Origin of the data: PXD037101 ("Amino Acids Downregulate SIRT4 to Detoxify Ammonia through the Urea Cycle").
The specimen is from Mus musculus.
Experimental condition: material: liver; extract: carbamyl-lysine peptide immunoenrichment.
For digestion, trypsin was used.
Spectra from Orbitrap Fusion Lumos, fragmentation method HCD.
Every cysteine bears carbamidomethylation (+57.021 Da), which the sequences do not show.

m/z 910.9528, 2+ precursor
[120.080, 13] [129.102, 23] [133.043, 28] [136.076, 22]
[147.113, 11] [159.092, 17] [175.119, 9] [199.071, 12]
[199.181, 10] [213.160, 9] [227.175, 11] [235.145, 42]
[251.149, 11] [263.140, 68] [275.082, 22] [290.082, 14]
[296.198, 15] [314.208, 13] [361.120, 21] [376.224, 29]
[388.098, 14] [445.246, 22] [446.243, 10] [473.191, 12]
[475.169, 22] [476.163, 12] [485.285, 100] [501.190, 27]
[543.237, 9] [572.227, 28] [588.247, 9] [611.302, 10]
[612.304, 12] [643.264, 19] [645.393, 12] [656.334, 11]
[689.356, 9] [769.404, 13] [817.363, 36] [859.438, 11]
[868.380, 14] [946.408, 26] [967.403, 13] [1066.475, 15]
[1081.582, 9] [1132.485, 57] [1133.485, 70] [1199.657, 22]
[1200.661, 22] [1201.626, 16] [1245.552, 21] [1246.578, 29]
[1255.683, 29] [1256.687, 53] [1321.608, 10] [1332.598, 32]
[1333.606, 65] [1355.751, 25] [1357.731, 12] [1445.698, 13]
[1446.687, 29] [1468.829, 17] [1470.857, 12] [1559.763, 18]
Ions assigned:
m/z 175.119: y1 +R
m/z 485.285: y4 +PVN
m/z 817.363: y7 +GCD
m/z 946.408: y8 +E
m/z 1132.485: y9 +W
m/z 1332.598: y11 +SI
m/z 1445.698: y12 +L
m/z 263.140: b2 +YV
m/z 376.224: b3 +L
m/z 235.145: a2
m/z 296.198: LLS-H2O internal
m/z 314.208: LLS internal
m/z 133.043: imm C(cam)
m/z 136.076: imm Y
m/z 159.092: imm W
m/z 1133.485: y9 isotope
Candidate peptides:
1. YVLLSIWEGCDPVNR: confident
Modified residues: only the fixed ones; Monoisotopic mass: 1819.8927 Da; Error: -0.9 ppm; Bonds covered: 8 of 14; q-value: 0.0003; Measured neutral mass: 1819.891 Da; Order not shown by the fragments: Y1-V2, S5-I6, G9-D11, P12-N14